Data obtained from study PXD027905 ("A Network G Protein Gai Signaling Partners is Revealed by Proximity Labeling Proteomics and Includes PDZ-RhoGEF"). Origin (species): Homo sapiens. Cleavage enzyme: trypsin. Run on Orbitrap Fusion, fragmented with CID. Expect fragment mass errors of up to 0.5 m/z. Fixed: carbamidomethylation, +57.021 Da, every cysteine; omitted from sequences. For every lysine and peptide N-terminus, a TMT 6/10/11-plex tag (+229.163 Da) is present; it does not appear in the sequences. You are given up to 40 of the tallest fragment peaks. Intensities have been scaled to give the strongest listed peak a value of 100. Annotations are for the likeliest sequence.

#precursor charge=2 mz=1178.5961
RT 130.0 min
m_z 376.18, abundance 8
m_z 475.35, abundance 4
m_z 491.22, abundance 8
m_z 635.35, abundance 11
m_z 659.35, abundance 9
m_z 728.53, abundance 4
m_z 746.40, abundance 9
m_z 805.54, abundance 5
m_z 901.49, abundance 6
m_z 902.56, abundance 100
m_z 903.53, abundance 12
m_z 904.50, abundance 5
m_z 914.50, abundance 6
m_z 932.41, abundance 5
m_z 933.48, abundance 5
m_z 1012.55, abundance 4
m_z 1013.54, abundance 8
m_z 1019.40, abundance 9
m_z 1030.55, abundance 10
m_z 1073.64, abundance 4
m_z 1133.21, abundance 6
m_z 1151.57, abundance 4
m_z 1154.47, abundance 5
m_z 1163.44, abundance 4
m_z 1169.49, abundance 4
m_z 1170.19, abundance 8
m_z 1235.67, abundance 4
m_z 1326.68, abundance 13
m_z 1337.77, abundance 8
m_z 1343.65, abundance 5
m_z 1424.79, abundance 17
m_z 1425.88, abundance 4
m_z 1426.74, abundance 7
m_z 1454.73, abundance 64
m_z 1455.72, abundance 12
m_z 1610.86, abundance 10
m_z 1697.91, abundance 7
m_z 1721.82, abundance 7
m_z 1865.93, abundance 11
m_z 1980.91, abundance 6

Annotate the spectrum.
376.18 = y1 or a2, 475.35 = y2, 491.22 = b3, 635.35 = y3, 659.35 = b5, 728.53 = b6-H2O, 746.40 = b6, 805.54 = y5, 902.56 = y6, 903.53 = y6 iso1, 914.50 = b7-H2O, 932.41 = b7, 1012.55 = y7-H2O, 1013.54 = y7-NH3, 1019.40 = b8, 1030.55 = y7, 1151.57 = a9, 1169.49 = parent-H2O²⁺, 1326.68 = b10, 1337.77 = y9, 1424.79 = y10, 1425.88 = y10 iso1, 1426.74 = a11, 1454.73 = b11, 1455.72 = b11 iso1, 1610.86 = y11, 1697.91 = y12, 1721.82 = b14, 1865.93 = y14, 1980.91 = b16

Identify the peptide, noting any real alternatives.
SSSPASWSCFQPGLCVK (confidence 99%)

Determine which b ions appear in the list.
b3, b5, b6, b7, b8, b10, b11, b14 and b16.

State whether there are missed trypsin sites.
Missed cleavages: none.